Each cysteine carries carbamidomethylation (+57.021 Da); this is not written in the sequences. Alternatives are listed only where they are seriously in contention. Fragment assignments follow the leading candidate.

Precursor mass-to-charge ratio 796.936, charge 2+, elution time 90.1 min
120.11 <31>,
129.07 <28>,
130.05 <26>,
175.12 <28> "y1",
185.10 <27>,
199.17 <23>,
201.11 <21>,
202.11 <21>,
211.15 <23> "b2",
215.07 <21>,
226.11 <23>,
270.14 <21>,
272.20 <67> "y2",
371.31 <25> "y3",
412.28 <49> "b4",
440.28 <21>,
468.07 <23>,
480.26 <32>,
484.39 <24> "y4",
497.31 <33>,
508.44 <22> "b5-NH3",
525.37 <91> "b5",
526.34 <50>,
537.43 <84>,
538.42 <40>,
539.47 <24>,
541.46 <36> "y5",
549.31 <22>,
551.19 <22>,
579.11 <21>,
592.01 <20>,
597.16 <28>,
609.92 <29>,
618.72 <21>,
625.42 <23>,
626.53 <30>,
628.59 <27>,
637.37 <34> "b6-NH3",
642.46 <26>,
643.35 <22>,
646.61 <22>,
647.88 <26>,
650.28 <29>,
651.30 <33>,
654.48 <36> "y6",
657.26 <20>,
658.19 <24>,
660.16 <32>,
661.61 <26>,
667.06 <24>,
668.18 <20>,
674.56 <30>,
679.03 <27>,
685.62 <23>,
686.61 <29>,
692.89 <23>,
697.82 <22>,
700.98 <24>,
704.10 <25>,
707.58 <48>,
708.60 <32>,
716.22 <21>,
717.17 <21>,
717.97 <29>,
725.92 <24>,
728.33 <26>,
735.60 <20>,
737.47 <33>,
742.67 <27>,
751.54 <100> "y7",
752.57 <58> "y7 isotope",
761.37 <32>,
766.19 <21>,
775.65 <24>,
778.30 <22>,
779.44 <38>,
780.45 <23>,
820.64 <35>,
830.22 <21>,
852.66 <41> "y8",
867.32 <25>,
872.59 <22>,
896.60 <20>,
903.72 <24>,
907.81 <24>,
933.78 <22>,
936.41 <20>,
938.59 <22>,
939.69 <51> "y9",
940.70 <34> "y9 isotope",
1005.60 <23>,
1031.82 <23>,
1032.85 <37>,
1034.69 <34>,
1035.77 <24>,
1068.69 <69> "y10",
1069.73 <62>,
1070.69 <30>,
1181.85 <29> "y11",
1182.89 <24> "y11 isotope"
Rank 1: (-17.03)-QVSNIESTPLGLVPR (prob. 0.99)
Modifications: cyclisation to pyroglutamate on the N-terminus
Monoisotopic mass: 1591.8570 Da
Bonds covered: 12 of 14
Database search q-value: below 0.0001
Species: Toxoplasma gondii

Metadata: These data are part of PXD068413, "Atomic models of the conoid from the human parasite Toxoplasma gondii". In terms of species, the sample is from Toxoplasma gondii. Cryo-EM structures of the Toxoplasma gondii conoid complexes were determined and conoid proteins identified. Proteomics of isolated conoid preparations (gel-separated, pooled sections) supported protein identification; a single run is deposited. The digesting enzyme was trypsin. For these measurements the instrument was Orbitrap Eclipse. Fragment masses are of low resolution, good to about 0.5 m/z.